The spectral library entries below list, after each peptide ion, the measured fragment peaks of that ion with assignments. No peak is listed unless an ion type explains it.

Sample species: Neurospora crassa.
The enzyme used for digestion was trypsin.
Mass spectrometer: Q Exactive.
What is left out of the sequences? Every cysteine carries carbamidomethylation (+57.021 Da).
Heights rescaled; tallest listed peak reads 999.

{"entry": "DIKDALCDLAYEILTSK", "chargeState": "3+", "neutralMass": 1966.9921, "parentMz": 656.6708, "m_z": [129.103, 130.086, 133.043, 136.076, 147.113, 159.092, 197.129, 199.180, 201.124, 207.114, 215.139, 216.135, 227.175, 229.118, 234.146, 235.108, 243.134, 265.118, 276.066, 293.114, 300.156, 315.167, 335.193, 364.150, 389.148, 406.196, 428.252, 430.266, 448.278, 472.242, 477.232, 543.276, 561.362, 672.393, 690.406, 816.388, 853.470, 924.505, 931.419], "relInt": [732, 208, 256, 999, 298, 138, 133, 106, 851, 244, 184, 54, 70, 239, 311, 161, 127, 163, 207, 319, 133, 67, 490, 150, 125, 140, 206, 57, 256, 137, 73, 233, 351, 62, 288, 177, 325, 284, 550], "label": ["y1-H2O", "y1-NH3", "immonium C(cam)", "immonium Y", "y1", "y3-H2O++", "LT-H2O internal", "IL-CO internal", "a2", "AY-CO internal", "LT internal", "y2-H2O", "IL internal", "b2", "y2", "AY internal", "EI internal", "YE-CO internal", "CD internal", "YE internal", "DAL internal", "KDA internal", "y3", "AYE internal", "LCD internal", "YEI internal", "IKDA internal", "y4-H2O", "y4", "b4", "LAYE internal", "b5", "y5", "y6-H2O", "y6", "b7", "y7", "y8", "b8"]}
Certainty: 98%

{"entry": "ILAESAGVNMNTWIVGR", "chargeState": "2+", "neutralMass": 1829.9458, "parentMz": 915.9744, "m_z": [157.134, 158.093, 159.092, 173.092, 175.119, 185.129, 199.181, 201.088, 216.099, 227.176, 232.141, 270.108, 288.120, 298.214, 314.174, 315.168, 331.209, 444.294, 630.374, 731.422, 845.468, 976.504, 1073.518, 1090.547, 1189.622, 1246.637, 1317.667, 1404.707], "relInt": [129, 81, 120, 130, 312, 256, 872, 314, 289, 999, 667, 246, 113, 293, 140, 95, 455, 284, 209, 148, 300, 280, 124, 827, 227, 794, 325, 338], "label": ["LA-CO internal", "y1-NH3", "immonium W", "AE-CO internal", "y1", "LA internal", "a2", "AE internal", "NT internal", "b2", "y2", "AES-H2O internal", "AES internal", "b3", "LAE internal", "SAGV internal", "y3", "y4", "y5", "y6", "y7", "y8", "y9-NH3", "y9", "y10", "y11", "y12", "y13"]}
Certainty: 90%

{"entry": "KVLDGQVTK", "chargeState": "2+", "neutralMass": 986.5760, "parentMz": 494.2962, "m_z": [101.072, 101.108, 129.103, 130.086, 147.113, 210.161, 211.145, 228.172, 230.150, 248.161, 285.156, 301.116, 323.246, 341.257, 347.229, 386.203, 400.184, 414.199, 456.284, 515.285, 532.311, 641.362, 647.338, 740.428, 742.407, 760.420, 859.496], "relInt": [55, 59, 999, 123, 142, 48, 55, 39, 55, 169, 60, 112, 17, 13, 79, 16, 60, 78, 14, 11, 150, 24, 128, 13, 22, 267, 126], "label": ["immonium Q", "a1", "y1-H2O", "y1-NH3", "y1", "b2-H2O", "b2-NH3", "b2", "y2-H2O", "y2", "GQV internal", "DGQ internal", "b3-H2O", "b3", "y3", "GQVT internal", "DGQV internal", "LDGQ internal", "b4", "y5-NH3", "y5", "b6", "y6", "b7", "y7-H2O", "y7", "y8"]}
Certainty: 99%

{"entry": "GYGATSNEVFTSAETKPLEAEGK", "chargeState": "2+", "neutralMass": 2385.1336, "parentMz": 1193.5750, "m_z": [102.056, 120.081, 129.102, 136.076, 183.151, 186.125, 187.109, 193.098, 202.082, 204.134, 211.144, 212.103, 221.093, 230.113, 230.151, 244.093, 249.124, 278.114, 315.167, 321.156, 331.124, 333.177, 340.187, 343.160, 349.150, 404.217, 411.225, 432.183, 450.199, 519.224, 533.255, 540.267, 725.390, 726.374, 743.394, 763.294, 861.363, 871.481, 972.532, 1101.567, 1172.609, 1259.627, 1360.712, 1489.724, 1507.762, 2037.969], "relInt": [33, 46, 185, 127, 37, 56, 35, 105, 48, 246, 40, 45, 112, 41, 48, 41, 47, 263, 141, 50, 67, 55, 129, 55, 66, 249, 55, 55, 51, 110, 143, 109, 103, 48, 999, 120, 42, 122, 142, 102, 115, 166, 212, 53, 286, 34], "label": ["immonium E", "immonium F", "y1-H2O", "immonium Y", "PL-CO internal", "y2-H2O", "y2-NH3", "a2", "SN internal", "y2", "PL internal", "GAT-H2O internal", "b2", "GAT internal", "TK internal", "NE internal", "FT internal", "b3", "y3-H2O", "a4", "SNE internal", "y3", "PLE internal", "NEV internal", "b4", "y4", "PLEA internal", "b5-H2O", "b5", "b6-H2O", "y5", "PLEAE internal", "y7-H2O", "y7-NH3", "y7", "b8-NH3", "b9-H2O", "y8", "y9", "y10", "y11", "y12", "y13", "y14-H2O", "y14", "y19"]}
Certainty: 99%